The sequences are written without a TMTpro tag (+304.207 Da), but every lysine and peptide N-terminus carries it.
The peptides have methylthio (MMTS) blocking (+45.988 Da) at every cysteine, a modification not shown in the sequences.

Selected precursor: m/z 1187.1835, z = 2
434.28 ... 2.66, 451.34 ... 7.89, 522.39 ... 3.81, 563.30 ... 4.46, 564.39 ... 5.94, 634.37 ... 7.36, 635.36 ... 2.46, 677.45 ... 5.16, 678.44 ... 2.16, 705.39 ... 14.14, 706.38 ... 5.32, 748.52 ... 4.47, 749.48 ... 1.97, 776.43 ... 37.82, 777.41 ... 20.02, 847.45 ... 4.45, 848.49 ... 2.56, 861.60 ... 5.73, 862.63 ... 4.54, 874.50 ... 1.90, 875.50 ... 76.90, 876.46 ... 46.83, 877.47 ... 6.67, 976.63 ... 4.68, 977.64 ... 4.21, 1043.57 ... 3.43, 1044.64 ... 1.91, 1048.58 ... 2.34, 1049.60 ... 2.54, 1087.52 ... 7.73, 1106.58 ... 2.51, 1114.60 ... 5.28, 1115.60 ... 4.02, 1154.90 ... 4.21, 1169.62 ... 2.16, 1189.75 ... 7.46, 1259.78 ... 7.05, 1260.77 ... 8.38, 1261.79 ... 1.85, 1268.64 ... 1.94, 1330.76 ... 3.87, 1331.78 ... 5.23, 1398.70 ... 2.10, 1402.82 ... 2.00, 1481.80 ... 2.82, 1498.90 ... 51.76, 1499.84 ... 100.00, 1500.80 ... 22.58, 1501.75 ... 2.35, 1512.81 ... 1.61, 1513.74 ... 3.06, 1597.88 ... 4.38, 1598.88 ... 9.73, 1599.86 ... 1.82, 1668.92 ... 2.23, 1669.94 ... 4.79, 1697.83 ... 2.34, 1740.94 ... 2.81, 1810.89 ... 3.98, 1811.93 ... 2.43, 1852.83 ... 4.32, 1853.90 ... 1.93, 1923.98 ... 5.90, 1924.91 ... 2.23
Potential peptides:
#1 EEAAAVPAAAPDDLALLK | 99%
Formula: C94[13C]14H179N21[15N]4O33 | Precursor mass error: +3.2 ppm | Explained intensity: 55% | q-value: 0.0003 | Protein match: Protein LYRIC (MTDH, Q86UE4) | Protein positions: 90-107 | Protein's organism: Homo sapiens | Precursor neutral mass: 2372.352 Da | Residues whose order the peaks leave open: E1-E2, P7-A8, A10-D12, L14-L16
Identified fragments:
434.28 ... 2.66 (n/a), 451.34 ... 7.89 (y1), 522.39 ... 3.81 (n/a), 563.30 ... 4.46 (b2), 564.39 ... 5.94 (y2), 634.37 ... 7.36 (b3), 635.36 ... 2.46 (b3 isotope), 677.45 ... 5.16 (n/a), 678.44 ... 2.16 (n/a), 705.39 ... 14.14 (b4), 706.38 ... 5.32 (b4 isotope), 748.52 ... 4.47 (n/a), 749.48 ... 1.97 (n/a), 776.43 ... 37.82 (b5), 777.41 ... 20.02 (b5 isotope), 847.45 ... 4.45 (a6), 848.49 ... 2.56 (n/a), 861.60 ... 5.73 (y5), 862.63 ... 4.54 (n/a), 874.50 ... 1.90 (n/a), 875.50 ... 76.90 (b6), 876.46 ... 46.83 (b6 isotope), 877.47 ... 6.67 (n/a), 976.63 ... 4.68 (y6), 977.64 ... 4.21 (n/a), 1043.57 ... 3.43 (b8), 1044.64 ... 1.91 (b8 isotope), 1048.58 ... 2.34 (n/a), 1049.60 ... 2.54 (n/a), 1087.52 ... 7.73 (n/a), 1106.58 ... 2.51 (n/a), 1114.60 ... 5.28 (b9), 1115.60 ... 4.02 (b9 isotope), 1154.90 ... 4.21 (n/a), 1169.62 ... 2.16 (n/a), 1189.75 ... 7.46 (n/a), 1259.78 ... 7.05 (y9), 1260.77 ... 8.38 (n/a), 1261.79 ... 1.85 (n/a), 1268.64 ... 1.94 (n/a), 1330.76 ... 3.87 (y10), 1331.78 ... 5.23 (n/a), 1398.70 ... 2.10 (n/a), 1402.82 ... 2.00 (n/a), 1481.80 ... 2.82 (y12-NH3), 1498.90 ... 51.76 (y12), 1499.84 ... 100.00 (n/a), 1500.80 ... 22.58 (n/a), 1501.75 ... 2.35 (n/a), 1512.81 ... 1.61 (b13), 1513.74 ... 3.06 (n/a), 1597.88 ... 4.38 (n/a), 1598.88 ... 9.73 (n/a), 1599.86 ... 1.82 (n/a), 1668.92 ... 2.23 (n/a), 1669.94 ... 4.79 (n/a), 1697.83 ... 2.34 (n/a), 1740.94 ... 2.81 (n/a), 1810.89 ... 3.98 (n/a), 1811.93 ... 2.43 (n/a), 1852.83 ... 4.32 (n/a), 1853.90 ... 1.93 (n/a), 1923.98 ... 5.90 (n/a), 1924.91 ... 2.23 (n/a)

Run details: Origin (species): Homo sapiens. Experimental condition: strain: neuroblastoma cell line expressing inducible ALK-BirA*; material: cells; extract: streptavidin pull-down of biotinylated proteins. The proteins had been digested by trypsin. Instrument: Orbitrap Fusion Lumos, CID. Expect fragment mass errors of up to 0.5 m/z.